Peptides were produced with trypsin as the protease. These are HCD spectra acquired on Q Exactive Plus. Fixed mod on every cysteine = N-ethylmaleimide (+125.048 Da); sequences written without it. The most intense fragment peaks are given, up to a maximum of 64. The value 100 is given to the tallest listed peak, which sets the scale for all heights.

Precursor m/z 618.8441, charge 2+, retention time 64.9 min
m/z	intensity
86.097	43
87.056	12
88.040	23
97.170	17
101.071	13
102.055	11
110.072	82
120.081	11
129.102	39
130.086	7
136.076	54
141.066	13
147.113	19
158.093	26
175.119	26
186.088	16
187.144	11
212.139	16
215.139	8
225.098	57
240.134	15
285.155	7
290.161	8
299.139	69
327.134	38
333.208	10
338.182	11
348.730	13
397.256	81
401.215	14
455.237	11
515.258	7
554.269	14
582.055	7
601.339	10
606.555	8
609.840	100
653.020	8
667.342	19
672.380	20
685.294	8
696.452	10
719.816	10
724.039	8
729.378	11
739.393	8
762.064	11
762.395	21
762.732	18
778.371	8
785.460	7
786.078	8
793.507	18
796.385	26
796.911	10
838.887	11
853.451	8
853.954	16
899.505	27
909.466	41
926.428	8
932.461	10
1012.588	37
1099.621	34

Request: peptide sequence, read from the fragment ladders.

The precursor at m/z 618.8441, charge 2+, has a neutral mass of 1235.674 Da.

y ladder, read from the C-terminal end, beginning with water plus a proton (19.018):
y1 175.119: +156.101 = R
y(n) 601.339: +426.220 = a gap that this step does not resolve
y(n) 672.380: +71.041 = A
y(n) 785.460: +113.080 = L/I
y(n) 899.505: +114.045 = N
y(n) 1012.588: +113.083 = L/I
y(n) 1099.621: +87.033 = S
What is left from the last y ion to MH+: 137.06 = H

b ions, from the N-terminus, starting at a proton (1.007):
b2 225.098: +224.091 = a gap that fits H + S (order open)
b3 338.182: +113.084 = L/I

From these steps alone: HSLNLA[426.220 Da]R. L is written for L/I.

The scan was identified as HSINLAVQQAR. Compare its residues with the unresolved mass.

- VQQA: calculated 426.223, observed 426.220
Whole peptide: calculated 1235.673 Da, measured 1235.674.

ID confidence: 0.99
Peak labels:
y1	175.119
y5	601.339
y6	672.380
y7	785.460
y8	899.505
y9	1012.588
y10	1099.621
b2	225.098
b3	338.182
y1-NH3	158.093
prec-H2O++	609.840
immonium L/I	86.097
immonium N	87.056
immonium Q	101.071
immonium H	110.072